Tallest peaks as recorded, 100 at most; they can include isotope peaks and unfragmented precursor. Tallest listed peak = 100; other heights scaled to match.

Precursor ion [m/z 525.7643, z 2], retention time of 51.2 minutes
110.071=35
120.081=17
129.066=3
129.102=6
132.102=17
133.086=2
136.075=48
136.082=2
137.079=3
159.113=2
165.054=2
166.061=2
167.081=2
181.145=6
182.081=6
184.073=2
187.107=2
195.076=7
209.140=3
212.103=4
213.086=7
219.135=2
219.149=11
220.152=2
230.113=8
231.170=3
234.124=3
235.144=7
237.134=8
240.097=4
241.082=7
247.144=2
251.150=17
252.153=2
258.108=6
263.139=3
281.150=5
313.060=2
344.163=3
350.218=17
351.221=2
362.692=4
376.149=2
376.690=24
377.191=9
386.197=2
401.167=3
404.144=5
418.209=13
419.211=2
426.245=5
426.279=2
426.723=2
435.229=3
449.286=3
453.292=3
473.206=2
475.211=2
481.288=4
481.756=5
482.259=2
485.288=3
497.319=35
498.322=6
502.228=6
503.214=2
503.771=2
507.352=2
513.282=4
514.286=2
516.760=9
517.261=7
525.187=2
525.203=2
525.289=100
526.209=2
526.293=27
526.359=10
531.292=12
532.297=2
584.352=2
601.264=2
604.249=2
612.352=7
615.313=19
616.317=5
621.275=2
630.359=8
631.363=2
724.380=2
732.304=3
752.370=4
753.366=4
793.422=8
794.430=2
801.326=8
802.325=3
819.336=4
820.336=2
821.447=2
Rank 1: QEYVLHVY (0.99)
Modified residues: none
Molecular formula: C50H71N11O14
Error: -3.9 ppm
Share of listed intensity explained: 46%
Backbone bonds with an ion: 6 of 7
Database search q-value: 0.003
From protein: SLAM family member 7 (SLAMF7, Q9NQ25)
Organism: Homo sapiens
Neutral mass: 1049.514 Da
Residues the ladder does not order: Q1-E2
Peak labels:
ion	m/z
imm H	110.071
imm Y	136.075
imm Y isotope	137.079
y1	182.081
internal HV-CO	209.140
a2	230.113
internal HV	237.134
b2-H2O	240.097
b2-NH3	241.082
internal LH	251.150
internal LH isotope	252.153
b2	258.108
y2-H2O	263.139
y2	281.150
internal VLH	350.218
internal VLH isotope	351.221
b6-H2O++	376.690
b6-H2O++ isotope	377.191
b3-NH3	404.144
y3	418.209
y3 isotope	419.211
b7++	435.229
internal VLHV	449.286
b4-H2O	502.228
b4-NH3	503.214
y4-H2O	513.282
y4-H2O isotope	514.286
prec-H2O++	516.760
prec-H2O++ isotope	517.261
y4	531.292
y4 isotope	532.297
b5-H2O	615.313
b5-H2O isotope	616.317
y5	630.359
y5 isotope	631.363
b6-H2O	752.370
y6	793.422
y6 isotope	794.430

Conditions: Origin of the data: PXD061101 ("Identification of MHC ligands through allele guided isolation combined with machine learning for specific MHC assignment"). In terms of species, the sample is from Homo sapiens. Recorded for this sample: strain: LP-1; material: cell line MHC class I immunopeptides; extract: 50% acetonitrile C18 elution. No digest: the peptides were measured without adding a protease. The mass spectrometer used was Q Exactive, with HCD as the fragmentation method.